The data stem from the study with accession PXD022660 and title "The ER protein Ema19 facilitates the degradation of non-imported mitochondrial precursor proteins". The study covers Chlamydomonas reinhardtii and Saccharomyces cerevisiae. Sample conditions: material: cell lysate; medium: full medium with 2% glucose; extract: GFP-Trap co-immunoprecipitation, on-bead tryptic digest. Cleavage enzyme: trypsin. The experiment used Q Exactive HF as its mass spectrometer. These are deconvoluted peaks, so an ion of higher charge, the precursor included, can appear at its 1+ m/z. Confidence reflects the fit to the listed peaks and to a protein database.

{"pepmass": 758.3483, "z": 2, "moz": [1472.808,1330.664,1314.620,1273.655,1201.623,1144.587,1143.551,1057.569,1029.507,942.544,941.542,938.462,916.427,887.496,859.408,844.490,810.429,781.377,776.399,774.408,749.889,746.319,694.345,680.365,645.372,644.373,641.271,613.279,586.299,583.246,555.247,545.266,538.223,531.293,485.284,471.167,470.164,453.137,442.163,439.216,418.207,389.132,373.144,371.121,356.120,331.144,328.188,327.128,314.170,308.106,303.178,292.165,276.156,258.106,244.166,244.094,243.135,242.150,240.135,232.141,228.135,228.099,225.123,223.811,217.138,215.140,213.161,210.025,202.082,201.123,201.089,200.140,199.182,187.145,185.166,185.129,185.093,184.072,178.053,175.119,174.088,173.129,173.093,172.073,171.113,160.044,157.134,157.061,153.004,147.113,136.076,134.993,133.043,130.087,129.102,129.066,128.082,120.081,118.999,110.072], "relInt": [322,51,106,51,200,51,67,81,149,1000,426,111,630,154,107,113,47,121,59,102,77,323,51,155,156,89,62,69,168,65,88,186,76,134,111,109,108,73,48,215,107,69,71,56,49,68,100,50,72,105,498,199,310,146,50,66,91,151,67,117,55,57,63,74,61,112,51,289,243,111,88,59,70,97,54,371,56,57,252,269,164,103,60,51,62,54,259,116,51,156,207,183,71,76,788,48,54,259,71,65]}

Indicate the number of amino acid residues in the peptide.
Peptide length = 13 residues.

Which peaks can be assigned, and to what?
276.156 = y2, 439.216 = y3, 586.299 = y4, 746.319 = y5, 859.408 = y6, 916.427 = y7, 1029.507 = y8, 1143.551 = y9, 1314.620 = y11, 202.082 = b2, 373.144 = b4, 184.072 = b2-H2O, 356.120 = b4-NH3, 470.164 = b5-NH3, 583.246 = b6-NH3, 174.088 = a2, 331.144 = int. GIC[Carbamidomethyl], 471.167 = int. C[Carbamidomethyl]FY, 120.081 = imm F, 133.043 = imm C(cam), 136.076 = imm Y

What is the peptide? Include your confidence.
1. NSGNNLGIC[Carbamidomethyl]FYKE: secure

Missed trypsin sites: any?
No cut occurred after K12, so the count is 1.